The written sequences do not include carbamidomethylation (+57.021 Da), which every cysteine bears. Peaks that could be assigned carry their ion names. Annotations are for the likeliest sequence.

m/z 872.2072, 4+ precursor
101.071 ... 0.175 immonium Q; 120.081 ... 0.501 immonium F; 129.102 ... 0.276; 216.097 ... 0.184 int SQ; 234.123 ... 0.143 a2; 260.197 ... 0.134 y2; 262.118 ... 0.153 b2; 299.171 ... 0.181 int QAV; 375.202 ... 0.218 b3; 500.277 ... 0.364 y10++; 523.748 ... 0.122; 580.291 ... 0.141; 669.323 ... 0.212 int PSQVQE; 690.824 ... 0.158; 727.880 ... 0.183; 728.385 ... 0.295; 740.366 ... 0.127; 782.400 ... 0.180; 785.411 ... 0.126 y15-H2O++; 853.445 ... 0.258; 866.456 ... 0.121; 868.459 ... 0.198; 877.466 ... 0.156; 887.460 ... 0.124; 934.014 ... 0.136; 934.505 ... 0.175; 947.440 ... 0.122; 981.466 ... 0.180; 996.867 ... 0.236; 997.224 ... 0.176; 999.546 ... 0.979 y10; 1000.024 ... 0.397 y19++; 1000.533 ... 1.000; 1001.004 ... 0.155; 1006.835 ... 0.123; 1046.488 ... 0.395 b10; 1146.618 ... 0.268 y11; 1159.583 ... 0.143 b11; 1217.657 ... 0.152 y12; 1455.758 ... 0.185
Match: NFLAGSQDNVISQIPSQVQELAFPGSAQAVEKL
Certainty: 0.90
Calculated monoisotopic mass: 3484.7838 Da
Error: +4.6 ppm
Explained intensity: 49%
Cleavages seen: 9 of 32

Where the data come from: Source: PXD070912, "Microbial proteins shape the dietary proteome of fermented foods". Experimental condition: material: tempeh; extract: SDS lysate, S-Trap tryptic peptides. Peptides were produced with trypsin as the protease. MS/MS on Orbitrap Exploris 480, fragmentation by HCD.